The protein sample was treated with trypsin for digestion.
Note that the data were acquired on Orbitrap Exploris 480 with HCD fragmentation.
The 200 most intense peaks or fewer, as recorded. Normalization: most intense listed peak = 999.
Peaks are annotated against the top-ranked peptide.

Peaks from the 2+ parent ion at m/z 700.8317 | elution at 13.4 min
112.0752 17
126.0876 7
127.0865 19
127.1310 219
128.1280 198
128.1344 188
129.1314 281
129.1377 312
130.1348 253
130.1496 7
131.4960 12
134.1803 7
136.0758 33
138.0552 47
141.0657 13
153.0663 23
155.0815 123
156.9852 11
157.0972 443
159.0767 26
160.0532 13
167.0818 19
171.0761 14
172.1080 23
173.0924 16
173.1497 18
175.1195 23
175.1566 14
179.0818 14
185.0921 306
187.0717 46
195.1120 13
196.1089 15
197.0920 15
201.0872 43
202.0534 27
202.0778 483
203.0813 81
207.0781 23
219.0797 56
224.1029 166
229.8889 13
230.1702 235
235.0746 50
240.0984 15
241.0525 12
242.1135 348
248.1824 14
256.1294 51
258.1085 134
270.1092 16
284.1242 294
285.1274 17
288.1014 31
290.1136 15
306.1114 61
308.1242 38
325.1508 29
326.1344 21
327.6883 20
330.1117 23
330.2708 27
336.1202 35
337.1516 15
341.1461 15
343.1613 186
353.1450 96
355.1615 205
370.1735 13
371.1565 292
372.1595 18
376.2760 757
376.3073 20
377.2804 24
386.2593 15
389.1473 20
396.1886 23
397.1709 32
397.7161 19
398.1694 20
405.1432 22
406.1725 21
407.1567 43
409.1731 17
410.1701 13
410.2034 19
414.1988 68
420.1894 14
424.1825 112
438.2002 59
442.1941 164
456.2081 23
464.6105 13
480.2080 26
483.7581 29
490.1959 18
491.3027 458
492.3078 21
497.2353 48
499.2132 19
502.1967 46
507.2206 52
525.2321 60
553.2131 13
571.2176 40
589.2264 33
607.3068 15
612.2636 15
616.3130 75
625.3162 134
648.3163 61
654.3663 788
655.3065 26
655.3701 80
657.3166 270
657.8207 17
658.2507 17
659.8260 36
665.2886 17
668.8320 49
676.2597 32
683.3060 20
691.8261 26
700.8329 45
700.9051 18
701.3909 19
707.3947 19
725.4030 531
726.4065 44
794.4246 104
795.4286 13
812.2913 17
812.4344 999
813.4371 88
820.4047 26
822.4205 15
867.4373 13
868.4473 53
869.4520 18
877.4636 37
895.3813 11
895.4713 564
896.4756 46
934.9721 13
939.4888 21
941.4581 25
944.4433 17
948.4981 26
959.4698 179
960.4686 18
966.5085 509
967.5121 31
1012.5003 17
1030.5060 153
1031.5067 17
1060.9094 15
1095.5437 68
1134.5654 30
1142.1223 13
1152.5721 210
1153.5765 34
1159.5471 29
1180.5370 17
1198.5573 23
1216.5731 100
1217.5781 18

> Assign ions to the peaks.
376.2760 y1+ +K[TMT6plex]; 491.3027 y2+ +D; 654.3663 y3+ +Y; 725.4030 y4+ +A; 812.4344 y5+ +S; 959.4698 y6+ +M[Oxidation]; 1030.5060 y7+ +A; 1159.5471 y8+ +E; 1216.5731 y9+ +G; 657.3166 y10++ +P; 185.0921 b2+ +SP; 242.1135 b3+ +G; 371.1565 b4+ +E; 442.1941 b5+ +A; 589.2264 b6+ +M[Oxidation]; 676.2597 b7+ +S; 707.3947 y4-H2O+; 794.4246 y5-H2O+; 397.7161 y5-H2O++; 895.4713 y6-CH4SO+; 941.4581 y6-H2O+; 966.5085 y7-CH4SO+; 1012.5003 y7-H2O+; 1152.5721 y9-CH4SO+; 1198.5573 y9-H2O+; 625.3162 y10-CH4SO++; 648.3163 y10-H2O++; 167.0818 b2-H2O+; 224.1029 b3-H2O+; 353.1450 b4-H2O+; 424.1825 b5-H2O+; 525.2321 b6-CH4SO+; 571.2176 b6-H2O+; 612.2636 b7-CH4SO+; 658.2507 b7-H2O+; 157.0972 a2+; 343.1613 a4+; 414.1988 a5+; 668.8320 precursor-CH4SO++; 691.8261 precursor-H2O++; 700.8329 precursor++; 127.0865 int. PG-CO; 141.0657 int. SA-H2O; 155.0815 int. PG; 159.0767 int. SA; 173.0924 int. EA-CO; 187.0717 int. GE; 201.0872 int. EA; 207.0781 int. M[Oxidation]S-CO; 219.0797 int. AM[Oxidation]; 235.0746 int. M[Oxidation]S; 240.0984 int. GEA-H2O; 258.1085 int. GEA; 284.1242 int. PGE; 288.1014 int. AM[Oxidation]S-H2O; 306.1114 int. AM[Oxidation]S; 355.1615 int. PGEA; 405.1432 int. GEAM[Oxidation]; 502.1967 int. PGEAM[Oxidation]; 136.0758 imm. Y; 230.1702 tag ion; 127.1310 tag reporter; 128.1280 tag reporter; 128.1344 tag reporter; 129.1314 tag reporter; 129.1377 tag reporter; 130.1348 tag reporter; 285.1274 int. PGE 13C; 372.1595 b4+ 13C; 377.2804 y1+ 13C; 492.3078 y2+ 13C; 655.3701 y3+ 13C; 657.8207 y10++ 13C; 726.4065 y4+ 13C; 795.4286 y5-H2O+ 13C; 813.4371 y5+ 13C; 896.4756 y6-CH4SO+ 13C; 960.4686 y6+ 13C; 967.5121 y7-CH4SO+ 13C; 1031.5067 y7+ 13C; 1153.5765 y9-CH4SO+ 13C; 1217.5781 y9+ 13C

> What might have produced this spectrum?
SPGEAM[Oxidation]SAYDK[TMT6plex], very strong

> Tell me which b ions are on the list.
b2, b3, b4, b5, b6 and b7.

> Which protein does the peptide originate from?
Tetratricopeptide repeat protein (EU348_01945, A0A411DI06, Chryseobacterium indologenes), residues 184 to 194.

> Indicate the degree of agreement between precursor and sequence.
The error is -0.3 ppm, given a calculated m/z of 700.8319.